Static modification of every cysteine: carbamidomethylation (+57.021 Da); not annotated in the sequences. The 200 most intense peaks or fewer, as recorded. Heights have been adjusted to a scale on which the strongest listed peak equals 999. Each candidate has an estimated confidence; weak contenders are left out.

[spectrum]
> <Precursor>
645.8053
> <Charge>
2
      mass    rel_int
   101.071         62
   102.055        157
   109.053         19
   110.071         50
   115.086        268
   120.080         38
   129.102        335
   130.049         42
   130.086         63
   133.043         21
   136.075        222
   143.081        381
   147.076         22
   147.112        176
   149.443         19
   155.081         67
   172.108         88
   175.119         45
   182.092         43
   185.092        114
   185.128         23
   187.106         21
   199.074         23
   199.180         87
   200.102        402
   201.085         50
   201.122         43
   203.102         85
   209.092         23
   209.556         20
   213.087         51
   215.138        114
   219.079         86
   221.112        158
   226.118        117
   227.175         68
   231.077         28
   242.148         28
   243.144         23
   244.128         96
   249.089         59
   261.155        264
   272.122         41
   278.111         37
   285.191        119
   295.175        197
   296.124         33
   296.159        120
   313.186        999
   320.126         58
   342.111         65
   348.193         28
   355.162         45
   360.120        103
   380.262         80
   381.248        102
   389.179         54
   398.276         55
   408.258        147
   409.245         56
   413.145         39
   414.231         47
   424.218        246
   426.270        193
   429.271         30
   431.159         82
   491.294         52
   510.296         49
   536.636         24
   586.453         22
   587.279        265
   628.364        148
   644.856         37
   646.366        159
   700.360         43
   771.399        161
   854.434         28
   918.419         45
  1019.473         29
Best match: AAETM(ox)ALYYNK - 99%
PTMs: oxidation on M5
Formula: C57H87N13O19S
Calculated monoisotopic mass: 1289.5962 Da
Mass error: -0.1 ppm
Explained intensity: 36%
Observed mass: 1289.596 Da
Order not shown by the fragments: none
Fragment annotation:
m/z 147.112: y1
m/z 261.155: y2
m/z 424.218: y3
m/z 587.279: y4
m/z 700.360: y5
m/z 771.399: y6
m/z 918.419: y7
m/z 1019.473: y8
m/z 143.081: b2
m/z 272.122: b3
m/z 129.102: y1-H2O
m/z 130.086: y1-NH3
m/z 243.144: y2-H2O
m/z 854.434: y7-CH4SO
m/z 355.162: b4-H2O
m/z 115.086: a2
m/z 244.128: a3
m/z 320.126: int(TM(ox)A)
m/z 102.055: E immonium
m/z 136.075: Y immonium

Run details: The digestion used trypsin. The data come from Q Exactive. Charge deconvolution was applied to those fragments whose charge was readable.